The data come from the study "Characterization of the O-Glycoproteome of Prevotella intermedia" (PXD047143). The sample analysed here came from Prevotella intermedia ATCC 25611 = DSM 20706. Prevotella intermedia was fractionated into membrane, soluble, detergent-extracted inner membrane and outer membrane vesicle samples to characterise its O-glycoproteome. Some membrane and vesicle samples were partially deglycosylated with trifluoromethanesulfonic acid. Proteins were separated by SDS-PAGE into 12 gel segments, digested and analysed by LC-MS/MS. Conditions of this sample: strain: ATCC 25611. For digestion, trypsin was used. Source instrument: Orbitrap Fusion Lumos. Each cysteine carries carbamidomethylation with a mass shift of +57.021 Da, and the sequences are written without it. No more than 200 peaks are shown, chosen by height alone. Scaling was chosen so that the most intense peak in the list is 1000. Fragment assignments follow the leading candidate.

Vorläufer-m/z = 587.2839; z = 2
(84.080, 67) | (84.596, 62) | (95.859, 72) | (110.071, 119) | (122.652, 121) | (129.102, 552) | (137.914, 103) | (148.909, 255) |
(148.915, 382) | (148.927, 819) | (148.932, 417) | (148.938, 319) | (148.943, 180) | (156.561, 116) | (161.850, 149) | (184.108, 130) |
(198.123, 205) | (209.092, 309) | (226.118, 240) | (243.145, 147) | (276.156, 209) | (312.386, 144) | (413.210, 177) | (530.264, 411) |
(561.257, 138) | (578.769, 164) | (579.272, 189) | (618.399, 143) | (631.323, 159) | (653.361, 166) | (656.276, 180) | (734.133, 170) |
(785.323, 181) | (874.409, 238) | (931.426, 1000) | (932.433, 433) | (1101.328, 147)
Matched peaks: y2+ +EK (276.156), y3+ +H (413.210), y5+ +AF (631.323), y7+ +NE (874.409), y8+ +G (931.426), y9++ +K (530.264), b2+ +NK (243.145), y1-H2O+ (129.102), b2-NH3+ (226.118), precursor-NH3++ (578.769), immonium K-NH3 (84.080), immonium H (110.071), precursor-NH3++ isotope (579.272), y8+ isotope (932.433)
Putative peptide: NKGNEAFHEK, 99%
Modifications: none | Mass error: -3.6 ppm | Cleavages seen: 6 of 9 | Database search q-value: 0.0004 | Neutral mass: 1172.553 Da | Stretches of unproven order: N4-E5, A6-F7, E9-K10